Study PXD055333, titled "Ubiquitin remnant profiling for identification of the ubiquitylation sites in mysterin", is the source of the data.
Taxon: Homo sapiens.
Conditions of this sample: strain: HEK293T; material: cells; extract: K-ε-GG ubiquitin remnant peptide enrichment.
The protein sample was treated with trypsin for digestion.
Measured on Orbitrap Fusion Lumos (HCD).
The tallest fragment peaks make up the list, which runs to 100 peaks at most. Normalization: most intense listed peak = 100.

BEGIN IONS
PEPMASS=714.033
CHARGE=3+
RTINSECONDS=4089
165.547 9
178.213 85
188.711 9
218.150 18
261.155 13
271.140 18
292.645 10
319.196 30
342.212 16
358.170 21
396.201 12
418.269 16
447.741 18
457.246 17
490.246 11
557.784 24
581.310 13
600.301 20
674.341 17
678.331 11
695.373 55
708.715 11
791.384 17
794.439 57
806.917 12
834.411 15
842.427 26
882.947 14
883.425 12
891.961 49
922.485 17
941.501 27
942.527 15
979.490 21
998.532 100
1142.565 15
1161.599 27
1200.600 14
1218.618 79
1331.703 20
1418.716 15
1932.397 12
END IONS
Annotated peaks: y2 +AK = 218.150, y3 +T = 319.196, y4 +V = 418.269, y6 +NY = 695.373, y7 +V = 794.439, y8 +F = 941.501, y9 +G = 998.532, y10 +Y = 1161.599, y10^2 = 581.310, y11 +G = 1218.618, y12 +L = 1331.703, y13 +S = 1418.716, y15^2 +GH = 806.917, y16^2 +A = 842.427, y17^2 +V = 891.961, b2 +DK[GG] = 358.170, b3 +V = 457.246, b8 = 922.485, b9 +G = 979.490, b9^2 = 490.246, b10 +Y = 1142.565, b11^2 +G = 600.301, y11-18 = 1200.600, y17-18^2 = 882.947, b7-18 = 791.384, internal K[GG]V = 342.212
Candidates:
#1 DK[GG]VAGHSLGYGFVNYVTAK, probability 0.99
Modified residues: a diglycine remnant of ubiquitin on K2 | Formula: C97H146N26O29 | Matched intensity: 71% | Source protein: ELAV-like protein 1 (ELAVL1, Q15717) | Neutral mass: 2139.077 Da